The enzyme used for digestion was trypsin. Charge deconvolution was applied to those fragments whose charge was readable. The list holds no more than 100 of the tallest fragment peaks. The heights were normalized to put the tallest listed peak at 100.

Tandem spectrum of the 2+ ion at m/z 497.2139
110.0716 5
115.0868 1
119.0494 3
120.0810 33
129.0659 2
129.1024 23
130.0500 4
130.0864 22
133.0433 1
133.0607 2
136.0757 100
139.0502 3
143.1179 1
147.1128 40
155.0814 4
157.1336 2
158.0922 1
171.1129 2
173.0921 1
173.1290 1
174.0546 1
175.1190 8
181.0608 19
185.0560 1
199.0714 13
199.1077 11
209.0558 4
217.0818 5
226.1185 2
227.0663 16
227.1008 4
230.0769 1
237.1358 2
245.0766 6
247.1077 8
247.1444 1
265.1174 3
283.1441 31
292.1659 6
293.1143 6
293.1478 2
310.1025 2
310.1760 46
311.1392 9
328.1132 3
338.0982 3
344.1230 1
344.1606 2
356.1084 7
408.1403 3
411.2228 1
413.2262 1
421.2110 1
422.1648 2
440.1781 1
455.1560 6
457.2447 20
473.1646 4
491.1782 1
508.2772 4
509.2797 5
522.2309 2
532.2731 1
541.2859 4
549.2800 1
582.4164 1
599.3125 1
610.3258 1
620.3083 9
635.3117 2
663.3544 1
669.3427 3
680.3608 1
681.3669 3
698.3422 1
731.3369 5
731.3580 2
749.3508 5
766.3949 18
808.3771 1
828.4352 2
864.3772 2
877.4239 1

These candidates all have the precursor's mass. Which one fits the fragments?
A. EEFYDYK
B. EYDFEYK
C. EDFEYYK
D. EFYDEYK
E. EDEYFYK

EDEYFYK, choice E. Matched ions (b and y): 3 for A, 5 for B, 5 for C, 4 for D and 7 for E.

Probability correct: 99%
Fragment ions: {"136.0757": "Y immonium", "310.1760": "y(2)", "147.1128": "y(1)", "120.0810": "F immonium", "283.1441": "YF-CO internal", "129.1024": "y(1)-H2O", "130.0864": "y(1)-NH3", "457.2447": "y(3)", "227.0663": "b(2)-H2O", "311.1392": "YF internal", "620.3083": "y(4)", "356.1084": "b(3)-H2O", "245.0766": "b(2)", "293.1143": "EY internal", "292.1659": "y(2)-H2O", "217.0818": "a(2)", "749.3508": "y(5)", "731.3369": "y(5)-H2O", "408.1403": "DEY internal", "265.1174": "EY-CO internal", "293.1478": "y(2)-NH3", "864.3772": "y(6)", "440.1781": "EYF internal"}